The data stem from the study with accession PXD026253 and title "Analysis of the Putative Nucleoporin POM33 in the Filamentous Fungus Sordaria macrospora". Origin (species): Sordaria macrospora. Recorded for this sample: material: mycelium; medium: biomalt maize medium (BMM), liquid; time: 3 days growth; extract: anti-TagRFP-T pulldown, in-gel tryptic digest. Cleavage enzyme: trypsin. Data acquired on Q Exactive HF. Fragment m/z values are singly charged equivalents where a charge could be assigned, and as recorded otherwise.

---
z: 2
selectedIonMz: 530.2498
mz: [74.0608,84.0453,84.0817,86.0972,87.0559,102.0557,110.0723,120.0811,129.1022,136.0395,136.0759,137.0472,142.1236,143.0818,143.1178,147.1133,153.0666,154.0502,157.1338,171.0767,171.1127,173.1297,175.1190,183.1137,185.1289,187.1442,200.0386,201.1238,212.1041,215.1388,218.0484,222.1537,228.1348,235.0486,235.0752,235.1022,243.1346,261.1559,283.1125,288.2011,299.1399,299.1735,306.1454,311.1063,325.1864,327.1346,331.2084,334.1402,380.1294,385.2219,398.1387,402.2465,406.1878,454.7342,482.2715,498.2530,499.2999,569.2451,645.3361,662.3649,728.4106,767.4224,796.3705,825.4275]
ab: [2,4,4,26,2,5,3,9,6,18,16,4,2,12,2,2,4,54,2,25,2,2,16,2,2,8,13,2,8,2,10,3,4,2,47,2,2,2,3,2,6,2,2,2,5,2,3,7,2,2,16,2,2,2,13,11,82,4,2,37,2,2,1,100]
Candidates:
* SM[Oxidation]YYPNLR (99%)
Mods: oxidation on M2
Theoretical neutral mass: 1058.4855 Da
Precursor mass error: -0.4 ppm
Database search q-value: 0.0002
Protein: Transmembrane protein UsgS (SMACR_03523, A0A8S9A2Y1)
Species: Sordaria macrospora
Neutral mass: 1058.485 Da
Order taken from the database: S1-M2
What each peak is: y1+ at 175.1190; y2+ at 288.2011; y3+ at 402.2465; y4+ at 499.2999; y5+ at 662.3649; y6+ at 825.4275; b2+ at 235.0752; b3+ at 398.1387; y3-NH3+ at 385.2219; y4-NH3+ at 482.2715; y5-NH3+ at 645.3361; b2-CH4SO+ at 171.0767; b3-CH4SO+ at 334.1402; b3-H2O+ at 380.1294; precursor-CH4SO++ at 498.2530; int(PN) at 212.1041; int(NL) at 228.1348; int(M[Oxidation]Y-CO) at 283.1125; int(YY-CO) at 299.1399; int(M[Oxidation]Y) at 311.1063; int(PNL) at 325.1864; int(YY) at 327.1346; immonium L/I at 86.0972; immonium N at 87.0559; immonium Y at 136.0759